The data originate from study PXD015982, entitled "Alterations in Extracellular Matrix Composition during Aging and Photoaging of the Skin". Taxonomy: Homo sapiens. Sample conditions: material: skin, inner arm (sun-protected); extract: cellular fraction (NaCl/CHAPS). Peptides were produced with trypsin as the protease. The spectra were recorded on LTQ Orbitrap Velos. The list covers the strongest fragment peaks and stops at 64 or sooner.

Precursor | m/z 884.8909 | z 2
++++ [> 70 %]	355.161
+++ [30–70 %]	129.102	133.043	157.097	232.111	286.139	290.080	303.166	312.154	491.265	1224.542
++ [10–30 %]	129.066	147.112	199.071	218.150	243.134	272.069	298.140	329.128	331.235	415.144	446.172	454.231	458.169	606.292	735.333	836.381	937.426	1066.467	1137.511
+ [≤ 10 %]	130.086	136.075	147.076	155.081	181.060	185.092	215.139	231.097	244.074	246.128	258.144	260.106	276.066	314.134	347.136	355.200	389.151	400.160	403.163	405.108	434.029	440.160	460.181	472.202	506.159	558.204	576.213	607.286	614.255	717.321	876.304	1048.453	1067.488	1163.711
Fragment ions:
  147.11 y1
  218.15 y2
  331.24 y3
  491.27 y4
  606.29 y5
  735.33 y6
  836.38 y7
  937.43 y8
  1066.47 y9
  1137.51 y10
  1224.54 y11
  157.10 b1
  286.14 b2
  446.17 b3
  130.09 y1-NH3
  717.32 y6-H2O
  1048.45 y9-H2O
  614.26 b5-H2O
  129.10 a1
  258.14 a2
  231.10 internal ET
  232.11 internal C[Carbamidomethyl]V-CO
  260.11 internal C[Carbamidomethyl]V
  272.07 internal EC[Carbamidomethyl]-H2O
  276.07 internal DC[Carbamidomethyl]
  290.08 internal EC[Carbamidomethyl]
  329.13 internal C[Carbamidomethyl]VS-H2O
  347.14 internal C[Carbamidomethyl]VS
  389.15 internal EC[Carbamidomethyl]V
  405.11 internal EDC[Carbamidomethyl]
  506.16 internal TEDC[Carbamidomethyl]
  133.04 immonium C(cam)
Suggested sequence: [Carbamyl]-IEC[Carbamidomethyl]VSAETTEDC[Carbamidomethyl]IAK [85%]; or none of these [15%]
Modifications: carbamylation on the N-terminus, carbamidomethylation on C3 and carbamidomethylation on C12 | Explained intensity: 62% | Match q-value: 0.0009 | Species: Homo sapiens | Residues the ladder does not order: none